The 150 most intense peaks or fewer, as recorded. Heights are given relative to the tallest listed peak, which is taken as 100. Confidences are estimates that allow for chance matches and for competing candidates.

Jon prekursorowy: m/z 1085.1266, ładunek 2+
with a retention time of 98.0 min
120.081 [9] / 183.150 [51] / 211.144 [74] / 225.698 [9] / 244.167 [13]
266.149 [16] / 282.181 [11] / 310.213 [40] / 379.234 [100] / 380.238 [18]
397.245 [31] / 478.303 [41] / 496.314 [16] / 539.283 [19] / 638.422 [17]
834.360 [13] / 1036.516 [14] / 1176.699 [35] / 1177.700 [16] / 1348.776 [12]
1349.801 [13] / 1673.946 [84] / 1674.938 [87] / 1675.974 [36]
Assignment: PIVSVPDITAPVENVPAILPK
Estimated probability: 90%
Competing matches: n/a
Mods: none; Error: -3.2 ppm; Matched intensity: 86%; Bond coverage: 8 of 20; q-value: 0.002; From protein: Threonine dehydratase 2 biosynthetic, chloroplastic (TD2, P25306); Position in protein: 55-75; Organism: Solanum lycopersicum; Stretches of unproven order: P1-I2, P6-I8, T9-A10, P11-V15, P16-L19, P20-K21
Ions assigned: 244.167 y(2), 638.422 y(6), 1176.699 y(11), 1348.776 y(13), 1673.946 y(16), 211.144 b(2), 310.213 b(3), 397.245 b(4), 496.314 b(5), 379.234 b(4)-H2O, 478.303 b(5)-H2O, 183.150 a(2), 282.181 PAI internal, 539.283 PVENV internal, 380.238 b(4)-H2O isotope, 1177.700 y(11) isotope, 1674.938 y(16) isotope

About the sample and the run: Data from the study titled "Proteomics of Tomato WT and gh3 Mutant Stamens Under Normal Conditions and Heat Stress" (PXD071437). Organism of origin: Solanum lycopersicum. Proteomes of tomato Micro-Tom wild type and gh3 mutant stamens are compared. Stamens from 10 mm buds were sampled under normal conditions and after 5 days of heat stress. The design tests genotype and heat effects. Digestion was done with trypsin. MS/MS acquired on Q Exactive.